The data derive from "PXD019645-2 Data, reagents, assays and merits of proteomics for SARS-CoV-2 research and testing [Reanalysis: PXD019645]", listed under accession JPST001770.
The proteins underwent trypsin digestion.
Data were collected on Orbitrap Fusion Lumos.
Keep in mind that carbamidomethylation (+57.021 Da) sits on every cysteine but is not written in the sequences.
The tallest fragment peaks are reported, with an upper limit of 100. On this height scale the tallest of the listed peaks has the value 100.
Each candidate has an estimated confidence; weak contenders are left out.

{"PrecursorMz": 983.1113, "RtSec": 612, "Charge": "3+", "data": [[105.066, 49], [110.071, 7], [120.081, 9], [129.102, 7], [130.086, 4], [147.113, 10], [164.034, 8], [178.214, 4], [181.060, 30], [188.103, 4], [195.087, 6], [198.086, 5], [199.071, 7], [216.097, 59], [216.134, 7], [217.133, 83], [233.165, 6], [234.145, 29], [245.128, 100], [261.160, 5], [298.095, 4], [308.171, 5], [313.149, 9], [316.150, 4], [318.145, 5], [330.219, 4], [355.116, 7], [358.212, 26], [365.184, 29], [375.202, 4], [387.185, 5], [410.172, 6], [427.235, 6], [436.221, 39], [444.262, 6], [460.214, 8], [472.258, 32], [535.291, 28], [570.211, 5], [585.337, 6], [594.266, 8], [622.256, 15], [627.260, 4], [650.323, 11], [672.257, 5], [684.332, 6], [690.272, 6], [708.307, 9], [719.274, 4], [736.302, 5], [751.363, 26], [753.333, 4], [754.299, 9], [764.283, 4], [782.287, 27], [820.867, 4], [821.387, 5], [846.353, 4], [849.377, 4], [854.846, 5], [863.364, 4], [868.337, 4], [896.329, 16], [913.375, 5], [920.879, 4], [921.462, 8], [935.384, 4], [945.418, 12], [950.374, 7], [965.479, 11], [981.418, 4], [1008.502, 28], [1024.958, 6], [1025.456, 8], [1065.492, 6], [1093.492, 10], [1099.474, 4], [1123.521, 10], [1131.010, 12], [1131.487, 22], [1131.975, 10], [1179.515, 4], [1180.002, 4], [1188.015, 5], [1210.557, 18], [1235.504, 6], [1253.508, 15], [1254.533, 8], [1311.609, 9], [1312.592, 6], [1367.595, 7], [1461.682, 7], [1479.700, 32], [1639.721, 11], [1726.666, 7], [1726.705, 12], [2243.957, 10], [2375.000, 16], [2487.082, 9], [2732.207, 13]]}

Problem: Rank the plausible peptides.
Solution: {"SQPFINPDSQGHCPATSDSGITDVAMSK": "almost certain"}

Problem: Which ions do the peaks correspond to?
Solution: imm H 110.071, imm F 120.081, y1-H2O 129.102, y1-NH3 130.086, y1 147.113, a2 188.103, b2-H2O 198.086, b2-NH3 199.071, b2 216.097, y2-H2O 216.134, y2 234.145, b3 313.149, internal-TDV 316.150, internal-GHC 355.116, internal-PFI 358.212, y3 365.184, internal-FIN 375.202, internal-GITD 387.185, y4 436.221, b4 460.214, internal-PFIN 472.258, y5 535.291, internal-PDSQGH 622.256, y6 650.323, internal-PFINPD 684.332, y7 751.363, y9 921.462, y10 1008.502, y20^2 1024.958, y20^2 isotope 1025.456, y11 1123.521, y23-NH3^2 1179.515, y23^2 1188.015, y12 1210.557, y13 1311.609, y15-H2O 1461.682, y15 1479.700, y16 1639.721, y22-NH3 2243.957, y23 2375.000, y26 2732.207

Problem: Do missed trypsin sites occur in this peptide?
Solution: No missed sites.

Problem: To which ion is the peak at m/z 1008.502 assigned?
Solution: The ion y10 gives the peak at m/z 1008.502; it corresponds to the last 10 residues (SGITDVAMSK), charge 1+.

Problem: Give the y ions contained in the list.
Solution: y1, y2, y3, y4, y5, y6, y7, y9, y10, y11, y12, y13, y15, y16, y20, y23 and y26.

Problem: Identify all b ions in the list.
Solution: b2, b3 and b4.